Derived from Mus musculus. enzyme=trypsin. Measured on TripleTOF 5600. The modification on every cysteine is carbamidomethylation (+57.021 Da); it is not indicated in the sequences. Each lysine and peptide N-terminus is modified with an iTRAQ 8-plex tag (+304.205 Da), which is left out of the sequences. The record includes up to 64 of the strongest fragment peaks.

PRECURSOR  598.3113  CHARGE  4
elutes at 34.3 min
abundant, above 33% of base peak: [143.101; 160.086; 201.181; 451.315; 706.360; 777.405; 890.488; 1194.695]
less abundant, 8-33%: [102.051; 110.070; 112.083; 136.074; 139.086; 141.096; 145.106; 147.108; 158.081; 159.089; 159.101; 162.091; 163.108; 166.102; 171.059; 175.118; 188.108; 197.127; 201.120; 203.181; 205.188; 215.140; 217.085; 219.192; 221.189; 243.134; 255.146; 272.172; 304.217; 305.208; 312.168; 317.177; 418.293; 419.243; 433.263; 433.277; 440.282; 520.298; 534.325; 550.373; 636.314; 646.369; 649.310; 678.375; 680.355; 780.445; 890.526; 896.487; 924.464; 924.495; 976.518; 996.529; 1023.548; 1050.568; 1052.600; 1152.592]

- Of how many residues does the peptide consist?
  16 residues long.

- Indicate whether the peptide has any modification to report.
  No modifications to list.

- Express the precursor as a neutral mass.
  2389.216 Da, where the mass equals 4 times (m/z − 1.00728).

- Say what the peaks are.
  451.32 [y_1], 777.41 [b_5], 706.36 [b_4], 433.28 [b_1], 924.46 [b_6], 1152.59 [b_8], 896.49 [a_6], 678.38 [a_4], 520.30 [b_2], 1023.55 [b_7], 780.45 [y_4], 996.53 [y_6]

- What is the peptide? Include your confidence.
  QSGEAFVELESEDDVK (0.99)

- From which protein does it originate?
  Heterogeneous nuclear ribonucleoprotein F (Hnrnpf, Q9Z2X1), residues 53 to 68.

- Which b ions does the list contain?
  b1, b2, b4, b5, b6, b7 and b8.

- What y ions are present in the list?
  y1, y4 and y6.

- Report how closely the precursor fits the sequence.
  By calculation the m/z is 598.3100, which means an error of +2.1 ppm.